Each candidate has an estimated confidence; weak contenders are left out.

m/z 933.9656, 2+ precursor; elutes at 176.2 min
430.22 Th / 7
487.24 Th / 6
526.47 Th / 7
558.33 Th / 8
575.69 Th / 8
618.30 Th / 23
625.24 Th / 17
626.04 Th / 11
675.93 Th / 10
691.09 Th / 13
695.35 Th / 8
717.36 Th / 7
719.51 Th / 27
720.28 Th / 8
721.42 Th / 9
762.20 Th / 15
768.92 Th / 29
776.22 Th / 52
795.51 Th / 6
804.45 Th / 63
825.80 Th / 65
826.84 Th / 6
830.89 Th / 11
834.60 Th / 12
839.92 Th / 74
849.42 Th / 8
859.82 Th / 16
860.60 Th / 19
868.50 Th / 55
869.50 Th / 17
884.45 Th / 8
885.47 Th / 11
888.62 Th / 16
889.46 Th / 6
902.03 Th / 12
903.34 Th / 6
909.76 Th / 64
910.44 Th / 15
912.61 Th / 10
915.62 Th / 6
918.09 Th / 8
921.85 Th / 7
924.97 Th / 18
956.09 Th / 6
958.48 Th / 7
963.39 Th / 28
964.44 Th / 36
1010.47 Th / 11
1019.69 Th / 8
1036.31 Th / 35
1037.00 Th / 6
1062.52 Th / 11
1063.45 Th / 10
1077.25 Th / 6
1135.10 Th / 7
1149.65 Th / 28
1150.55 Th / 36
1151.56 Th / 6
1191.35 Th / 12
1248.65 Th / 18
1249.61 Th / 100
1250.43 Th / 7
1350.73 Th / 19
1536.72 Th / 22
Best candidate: [+229.1629]-TNLYQDDAVTGEAAGL
Confidence: 0.98
Also possible: nothing close
Molecular formula: C77[13C]4H128N19[15N]O30
Theoretical neutral mass: 1865.9210 Da
Bonds covered: 7 of 15
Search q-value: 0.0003
From protein: 26S proteasome non-ATPase regulatory subunit 1 (Psmd1, O88761)
Residues: 499-514
Taxon: Rattus norvegicus
Neutral mass: 1865.917 Da
Stretches of unproven order: T1-L3, D7-A8, G11-L16
Labelled peaks:
558.33: b3
618.30: y7
717.36: y8
721.42: b4
849.42: b5
885.47: y10-18
903.34: y10
924.97: prec-18(2+)
964.44: b6
1062.52: b7-17
1150.55: b8
1151.56: b8 13C
1249.61: b9
1250.43: b9 13C
1350.73: b10
1536.72: y15 or b12

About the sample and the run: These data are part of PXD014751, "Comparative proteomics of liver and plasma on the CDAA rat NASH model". Sample organism: Rattus norvegicus. Protease used: trypsin. How were the spectra acquired? On Orbitrap Fusion Lumos, using CID. Fragment m/z values are accurate only to about 0.5.